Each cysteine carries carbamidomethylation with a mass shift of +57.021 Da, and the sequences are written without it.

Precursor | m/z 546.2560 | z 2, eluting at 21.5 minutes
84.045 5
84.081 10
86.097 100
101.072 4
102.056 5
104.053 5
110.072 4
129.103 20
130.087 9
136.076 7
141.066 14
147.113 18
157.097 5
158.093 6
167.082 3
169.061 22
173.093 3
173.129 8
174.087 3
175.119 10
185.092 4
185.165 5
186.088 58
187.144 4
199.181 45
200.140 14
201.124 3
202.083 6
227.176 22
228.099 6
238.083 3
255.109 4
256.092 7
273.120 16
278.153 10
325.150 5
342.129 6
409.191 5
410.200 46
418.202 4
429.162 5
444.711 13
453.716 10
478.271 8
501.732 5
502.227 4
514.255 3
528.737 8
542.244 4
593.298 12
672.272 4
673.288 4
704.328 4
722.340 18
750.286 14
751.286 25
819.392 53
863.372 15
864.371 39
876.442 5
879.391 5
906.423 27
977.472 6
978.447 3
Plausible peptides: {"ANSPEDSLMK": 0.99}
Theoretical neutral mass: 1090.4965 Da; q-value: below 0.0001; From protein: Aldehyde dehydrogenase family protein (GPY51_15610, A0A6L9JTV6); Location: 390-399; Species: Photorhabdus laumondii; Neutral mass: 1090.497 Da; Order not shown by the fragments: A1-N2, S7-L8
Fragment annotation: 86.097 is immonium L/I, 186.088 is b2, 819.392 is y7, 410.200 is y7(2+), 906.423 is y8, 169.061 is b2-NH3, 129.103 is y1-H2O, 147.113 is y1, 722.340 is y6, 273.120 is b3, 444.711 is y8-H2O(2+), 593.298 is y5, 84.081 is immonium K-NH3, 278.153 is y2, 453.716 is y8(2+), 130.087 is y1-NH3, 173.129 is int. SL-CO, 478.271 is y4, 256.092 is b3-NH3, 342.129 is int. PED, 158.093 is a2, 202.083 is int. NS, 104.053 is immonium M, 501.732 is y9-H2O(2+), 102.056 is immonium E, 429.162 is int. SPED, 84.045 is immonium E-H2O, 157.097 is int. SP-CO, 542.244 is int. PEDSL, 185.092 is int. SP, 255.109 is b3-H2O, 502.227 is y9-NH3(2+), 704.328 is y6-H2O, 673.288 is int. PEDSLM, 174.087 is int. NS-CO, 167.082 is int. SP-H2O, 201.124 is int. SL

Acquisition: The sample comes from Photorhabdus laumondii. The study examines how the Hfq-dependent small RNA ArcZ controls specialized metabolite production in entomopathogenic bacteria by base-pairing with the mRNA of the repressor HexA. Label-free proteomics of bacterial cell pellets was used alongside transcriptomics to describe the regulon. Digestion was done with trypsin. Acquired on Q Exactive.